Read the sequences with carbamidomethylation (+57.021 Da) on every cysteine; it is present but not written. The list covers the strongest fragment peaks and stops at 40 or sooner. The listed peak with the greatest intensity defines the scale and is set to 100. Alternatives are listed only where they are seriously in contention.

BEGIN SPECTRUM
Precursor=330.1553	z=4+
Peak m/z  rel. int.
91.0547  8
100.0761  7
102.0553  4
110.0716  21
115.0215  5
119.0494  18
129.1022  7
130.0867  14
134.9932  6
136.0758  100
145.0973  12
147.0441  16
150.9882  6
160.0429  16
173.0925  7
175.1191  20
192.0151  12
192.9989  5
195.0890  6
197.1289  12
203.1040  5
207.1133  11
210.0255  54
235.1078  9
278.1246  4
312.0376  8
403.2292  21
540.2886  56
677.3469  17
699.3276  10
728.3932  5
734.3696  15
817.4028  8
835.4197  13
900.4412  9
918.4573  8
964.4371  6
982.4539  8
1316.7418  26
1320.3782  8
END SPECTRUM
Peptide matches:
* YATM(ox)TGHHVER (near certain)
Elemental formula: C55H84N18O18S | Precursor error: -0.8 ppm | Backbone bonds with an ion: 8 of 10 | Order not shown by the fragments: Y1-A2, V9-E10
Marked peaks:
mz,ion
175.1191,y1
403.2292,y3
540.2886,y4
677.3469,y5
734.3696,y6
835.4197,y7
982.4539,y8
235.1078,b2
817.4028,y7-H2O
918.4573,y8-CH4SO
964.4371,y8-H2O
207.1133,a2
145.0973,int. AT-CO
173.0925,int. AT
195.0890,int. GH
102.0553,immonium E
110.0716,immonium H
136.0758,immonium Y

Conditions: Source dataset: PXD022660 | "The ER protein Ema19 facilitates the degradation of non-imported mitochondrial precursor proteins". The study covers Chlamydomonas reinhardtii and Saccharomyces cerevisiae. Sample details: material: cell lysate; medium: full medium with 2% glucose; extract: GFP-Trap co-immunoprecipitation, on-bead tryptic digest. The peptides come from proteins digested with trypsin. Analysis was carried out on Q Exactive HF. The peak lists were processed by MaxQuant, which moves fragments of known charge to their 1+ m/z.